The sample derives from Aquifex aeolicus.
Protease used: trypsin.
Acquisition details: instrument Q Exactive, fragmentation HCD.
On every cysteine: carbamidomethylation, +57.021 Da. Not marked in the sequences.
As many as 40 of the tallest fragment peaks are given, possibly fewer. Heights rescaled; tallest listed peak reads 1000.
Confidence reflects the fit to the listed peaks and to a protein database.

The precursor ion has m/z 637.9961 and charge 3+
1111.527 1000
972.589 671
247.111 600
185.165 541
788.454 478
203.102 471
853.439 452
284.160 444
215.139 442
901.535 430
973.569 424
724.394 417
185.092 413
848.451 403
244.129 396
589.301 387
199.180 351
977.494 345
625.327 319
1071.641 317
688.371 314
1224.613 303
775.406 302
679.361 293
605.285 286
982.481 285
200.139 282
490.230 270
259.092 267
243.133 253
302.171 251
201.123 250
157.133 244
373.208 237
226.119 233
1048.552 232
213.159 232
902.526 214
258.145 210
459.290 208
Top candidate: ERPEIVEEELVVDKPM, probability 0.99
Modified residues: none
Chemical formula: C83H138N20O29S
Bond coverage: 9 of 15
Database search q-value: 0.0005
Taxon: Aquifex aeolicus
Explained peaks: 247.111 [y2], 490.230 [y4], 589.301 [y5], 625.327 [b5], 688.371 [y6], 724.394 [b6], 853.439 [b7], 982.481 [b8], 1111.527 [b9], 1224.613 [b10]